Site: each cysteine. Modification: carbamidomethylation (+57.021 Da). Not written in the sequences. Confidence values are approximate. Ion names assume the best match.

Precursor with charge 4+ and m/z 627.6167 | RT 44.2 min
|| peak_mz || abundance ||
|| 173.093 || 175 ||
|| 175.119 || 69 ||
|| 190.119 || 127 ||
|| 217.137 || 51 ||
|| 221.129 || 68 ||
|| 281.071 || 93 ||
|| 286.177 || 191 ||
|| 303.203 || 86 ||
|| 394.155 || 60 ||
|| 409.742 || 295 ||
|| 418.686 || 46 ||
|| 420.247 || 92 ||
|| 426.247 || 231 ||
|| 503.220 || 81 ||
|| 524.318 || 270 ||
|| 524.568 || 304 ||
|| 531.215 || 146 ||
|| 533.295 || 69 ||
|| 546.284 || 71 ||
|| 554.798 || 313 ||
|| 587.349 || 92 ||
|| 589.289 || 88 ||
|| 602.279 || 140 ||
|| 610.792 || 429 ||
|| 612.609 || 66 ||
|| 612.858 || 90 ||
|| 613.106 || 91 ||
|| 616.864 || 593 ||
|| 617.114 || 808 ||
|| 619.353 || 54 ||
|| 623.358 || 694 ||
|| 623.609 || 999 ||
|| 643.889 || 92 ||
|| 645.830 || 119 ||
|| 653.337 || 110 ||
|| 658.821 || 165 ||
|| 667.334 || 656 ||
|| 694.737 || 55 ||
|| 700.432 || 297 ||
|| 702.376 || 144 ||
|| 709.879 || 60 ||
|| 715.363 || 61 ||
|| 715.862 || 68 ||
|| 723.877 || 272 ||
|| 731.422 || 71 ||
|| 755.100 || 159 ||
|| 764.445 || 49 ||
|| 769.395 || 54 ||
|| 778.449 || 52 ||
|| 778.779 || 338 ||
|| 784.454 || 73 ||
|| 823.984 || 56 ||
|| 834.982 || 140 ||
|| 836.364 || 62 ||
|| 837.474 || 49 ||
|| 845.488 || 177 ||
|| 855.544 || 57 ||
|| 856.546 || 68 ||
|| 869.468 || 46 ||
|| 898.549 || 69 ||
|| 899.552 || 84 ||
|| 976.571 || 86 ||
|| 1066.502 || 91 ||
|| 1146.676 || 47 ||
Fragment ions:
175.119: y1 +R
426.247: y4 +PGP
409.742: y7 2+ +VHR
587.349: y10 2+ +LLE
643.889: y11 2+ +I
700.432: y12 2+ +I
834.982: y15 2+ +PGD
784.454: y21 3+
420.247: b7 2+
554.798: b10 2+ +PGD
845.488: b15 2+
694.737: b18 3+ +VHR
778.449: b21 3+ +PGP
702.376: y6-NH3
546.284: b10-NH3 2+
623.358: parent-NH3 4+
623.609: parent-NH3 4+ isotope
Potential peptides:
1) [+43.0058]-IAADRLRPGDIILLEVHRPGPR	doubtful

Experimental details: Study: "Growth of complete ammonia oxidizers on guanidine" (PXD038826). The origin of the sample is Candidatus Nitrospira inopinata. Proteins were subjected to digestion with trypsin. Instrument: Q Exactive HF; fragmentation: HCD.